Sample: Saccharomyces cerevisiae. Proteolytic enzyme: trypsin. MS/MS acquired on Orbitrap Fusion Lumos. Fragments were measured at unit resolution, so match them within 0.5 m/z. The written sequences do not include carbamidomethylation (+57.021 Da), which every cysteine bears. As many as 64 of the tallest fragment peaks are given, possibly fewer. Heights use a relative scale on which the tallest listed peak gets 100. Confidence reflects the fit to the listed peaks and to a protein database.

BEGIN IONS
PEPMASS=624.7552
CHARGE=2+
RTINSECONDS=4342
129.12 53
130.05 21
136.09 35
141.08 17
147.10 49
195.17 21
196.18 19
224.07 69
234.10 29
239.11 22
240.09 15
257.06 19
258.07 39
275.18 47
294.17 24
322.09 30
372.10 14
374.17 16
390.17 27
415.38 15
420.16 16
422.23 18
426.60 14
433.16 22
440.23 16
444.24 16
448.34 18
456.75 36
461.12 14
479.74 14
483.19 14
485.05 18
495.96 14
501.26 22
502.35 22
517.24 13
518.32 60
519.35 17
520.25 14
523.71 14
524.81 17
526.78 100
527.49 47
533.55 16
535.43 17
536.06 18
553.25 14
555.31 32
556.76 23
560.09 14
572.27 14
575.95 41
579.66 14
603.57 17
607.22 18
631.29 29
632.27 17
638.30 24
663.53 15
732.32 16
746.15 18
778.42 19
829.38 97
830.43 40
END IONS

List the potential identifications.
S[Phospho]AT[Phospho]PTLQDQK - almost certain

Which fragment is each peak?
- y1, 147.10
- y2, 275.18
- y3, 390.17
- y4, 518.32
- y5, 631.29
- y6, 732.32
- y7, 829.38
- y7^2, 415.38
- b2, 239.11
- b3, 420.16
- b4, 517.24
- y1-H2O, 129.12
- y4-NH3, 501.26
- y8-H3PO4^2, 456.75
- b2-H3PO4, 141.08
- b3-H3PO4, 322.09
- precursor-H3PO4^2, 575.95
- y4 iso1, 519.35
- y7 iso1, 830.43

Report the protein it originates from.
Proteasome activator BLM10 (BLM10, P43583), residues 62 to 71.

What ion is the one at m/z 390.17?
m/z 390.17 = y3; the last 3 residues (DQK), charge 1+.

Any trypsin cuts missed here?
There are none.

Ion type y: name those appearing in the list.
y1, y2, y3, y4, y5, y6 and y7.